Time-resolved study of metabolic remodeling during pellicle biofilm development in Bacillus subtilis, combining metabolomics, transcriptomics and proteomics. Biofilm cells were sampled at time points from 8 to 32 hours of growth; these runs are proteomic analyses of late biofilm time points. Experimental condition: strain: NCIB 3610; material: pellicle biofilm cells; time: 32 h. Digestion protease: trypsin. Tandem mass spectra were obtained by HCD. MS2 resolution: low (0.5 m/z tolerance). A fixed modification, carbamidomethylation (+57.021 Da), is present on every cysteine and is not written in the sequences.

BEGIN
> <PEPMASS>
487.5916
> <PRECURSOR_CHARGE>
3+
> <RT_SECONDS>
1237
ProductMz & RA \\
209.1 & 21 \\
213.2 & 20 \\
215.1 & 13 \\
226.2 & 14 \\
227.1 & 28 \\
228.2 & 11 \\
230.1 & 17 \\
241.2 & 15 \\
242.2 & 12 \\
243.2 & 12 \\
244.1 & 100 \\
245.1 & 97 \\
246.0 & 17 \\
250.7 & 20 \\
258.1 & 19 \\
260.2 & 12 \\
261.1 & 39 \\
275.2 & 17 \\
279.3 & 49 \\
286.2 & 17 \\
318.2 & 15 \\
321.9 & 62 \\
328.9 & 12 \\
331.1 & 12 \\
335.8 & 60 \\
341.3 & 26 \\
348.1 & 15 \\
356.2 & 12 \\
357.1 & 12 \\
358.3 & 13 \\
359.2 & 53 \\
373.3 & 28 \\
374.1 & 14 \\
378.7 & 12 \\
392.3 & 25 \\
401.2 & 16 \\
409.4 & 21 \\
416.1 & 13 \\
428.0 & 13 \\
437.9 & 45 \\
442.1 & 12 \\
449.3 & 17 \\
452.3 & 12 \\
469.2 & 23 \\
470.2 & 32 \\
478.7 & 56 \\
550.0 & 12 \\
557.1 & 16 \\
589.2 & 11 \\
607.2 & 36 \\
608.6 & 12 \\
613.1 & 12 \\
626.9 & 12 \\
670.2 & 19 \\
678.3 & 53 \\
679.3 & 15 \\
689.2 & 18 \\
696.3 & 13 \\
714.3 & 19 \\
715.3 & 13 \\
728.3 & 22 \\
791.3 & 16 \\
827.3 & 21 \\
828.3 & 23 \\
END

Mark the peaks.
y4 at 348.1; y5 at 449.3; y7 at 607.2; y8 at 678.3; y9 at 791.3; y14++ at 626.9; b2 at 209.1; b5++ at 250.7; b6++ at 279.3; b7 at 670.2; b7++ at 335.8; b8++ at 392.3; y12++ or y6 at 550.0; b6 or b12++ at 557.1; y8 isotope at 679.3

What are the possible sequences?
AHGPHGLLAGTTGSGK (99%)

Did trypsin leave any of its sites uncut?
It has none.